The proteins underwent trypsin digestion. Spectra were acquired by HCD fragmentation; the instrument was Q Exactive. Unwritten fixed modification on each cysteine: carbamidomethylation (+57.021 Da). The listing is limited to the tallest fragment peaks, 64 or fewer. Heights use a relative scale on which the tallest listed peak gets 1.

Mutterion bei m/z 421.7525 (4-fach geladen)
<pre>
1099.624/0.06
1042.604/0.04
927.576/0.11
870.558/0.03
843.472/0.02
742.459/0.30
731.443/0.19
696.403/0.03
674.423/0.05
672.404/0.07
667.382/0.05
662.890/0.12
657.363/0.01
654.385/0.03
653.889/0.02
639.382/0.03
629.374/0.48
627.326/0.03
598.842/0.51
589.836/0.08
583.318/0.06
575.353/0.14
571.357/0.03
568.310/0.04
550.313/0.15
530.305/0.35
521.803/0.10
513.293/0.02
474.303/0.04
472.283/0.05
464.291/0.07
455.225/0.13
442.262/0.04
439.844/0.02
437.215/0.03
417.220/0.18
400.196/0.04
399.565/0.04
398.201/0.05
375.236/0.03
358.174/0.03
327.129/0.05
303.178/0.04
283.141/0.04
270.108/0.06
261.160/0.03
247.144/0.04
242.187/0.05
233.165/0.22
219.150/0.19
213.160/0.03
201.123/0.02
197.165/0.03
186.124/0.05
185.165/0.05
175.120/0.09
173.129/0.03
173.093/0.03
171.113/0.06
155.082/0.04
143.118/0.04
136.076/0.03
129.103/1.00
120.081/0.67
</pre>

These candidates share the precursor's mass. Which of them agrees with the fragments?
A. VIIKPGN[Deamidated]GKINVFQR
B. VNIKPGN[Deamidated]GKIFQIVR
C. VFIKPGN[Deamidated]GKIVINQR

C, which is VFIKPGN[Deamidated]GKIVINQR. b and y ions that find a matching peak: 3 for A, 1 for B and 18 for C.

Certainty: almost certain, 99%
Fragment ions: 120.081 imm F; 155.082 internal-PG; 175.120 y1; 185.165 internal-IV-CO; 186.124 internal-GK; 213.160 internal-IV; 219.150 a2; 233.165 internal-FI-CO; 242.187 internal-IK; 247.144 b2; 261.160 internal-FI; 270.108 internal-PGN[Deamidated]; 303.178 y2; 327.129 internal-PGN[Deamidated]G; 358.174 internal-GN[Deamidated]GK; 399.565 y11+++; 400.196 y3-NH3; 417.220 y3; 442.262 y12+++; 455.225 internal-PGN[Deamidated]GK; 464.291 y8++; 513.293 y9-NH3++; 521.803 y9++; 530.305 y4; 550.313 y10++; 568.310 internal-PGN[Deamidated]GKI; 598.842 y11++; 629.374 y5; 662.890 y12++; 742.459 y6; 870.558 y7; 927.576 y8; 1042.604 y9; 1099.624 y10